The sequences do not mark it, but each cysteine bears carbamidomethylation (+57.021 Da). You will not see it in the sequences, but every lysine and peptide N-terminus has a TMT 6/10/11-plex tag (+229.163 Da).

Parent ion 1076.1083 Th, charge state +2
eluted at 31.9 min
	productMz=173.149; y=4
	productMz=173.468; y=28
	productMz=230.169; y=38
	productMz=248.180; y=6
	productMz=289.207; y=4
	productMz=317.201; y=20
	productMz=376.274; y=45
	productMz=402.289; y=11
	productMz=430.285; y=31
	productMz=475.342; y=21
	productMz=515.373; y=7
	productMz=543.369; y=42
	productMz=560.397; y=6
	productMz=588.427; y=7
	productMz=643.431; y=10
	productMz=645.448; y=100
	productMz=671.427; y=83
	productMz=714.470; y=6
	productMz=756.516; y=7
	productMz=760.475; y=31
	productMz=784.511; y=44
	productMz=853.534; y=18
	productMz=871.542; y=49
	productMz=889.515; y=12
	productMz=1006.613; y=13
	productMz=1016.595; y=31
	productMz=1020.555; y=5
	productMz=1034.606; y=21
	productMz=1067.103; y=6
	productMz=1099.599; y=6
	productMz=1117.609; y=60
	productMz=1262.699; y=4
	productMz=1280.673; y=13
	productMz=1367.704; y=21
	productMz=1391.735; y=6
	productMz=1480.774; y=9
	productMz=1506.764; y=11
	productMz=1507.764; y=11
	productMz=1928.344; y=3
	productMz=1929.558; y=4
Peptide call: SLLQISYPMEN[+0.9840]GIVK
Probability: 0.99
Alternative assignments: none found
Theoretical neutral mass: 2150.2063 Da; Mass error: -2.0 ppm; Share of listed intensity explained: 92%; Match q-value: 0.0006; Protein match: Actin-related protein 2 (CTHT_0041870, G0SAD3); Species: Chaetomium thermophilum; Neutral mass: 2150.202 Da
Peak identities: cleaved tag = 230.169, a1 = 289.207, b1 = 317.201, y1 = 376.274, a2 = 402.289, b2 = 430.285, y2 = 475.342, a3 = 515.373, b3 = 543.369, y3 = 588.427, a4 = 643.431, y4 = 645.448, b4 = 671.427, a5 = 756.516, y5 = 760.475, b5 = 784.511, b6-18 = 853.534, b6 = 871.542, y6 = 889.515, a7 = 1006.613, b7-18 = 1016.595, y7 = 1020.555, b7 = 1034.606, prec-18^2 = 1067.103, y8-18 = 1099.599, y8 = 1117.609, b9 = 1262.699, y9 = 1280.673, y10 = 1367.704, b10 = 1391.735, b11 = 1506.764, b11+i = 1507.764

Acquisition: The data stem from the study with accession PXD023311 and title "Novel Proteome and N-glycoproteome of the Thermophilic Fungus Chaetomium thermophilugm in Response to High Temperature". Origin (species): Thermochaetoides thermophila. The sample was digested using trypsin. These are HCD spectra acquired on Q Exactive Plus.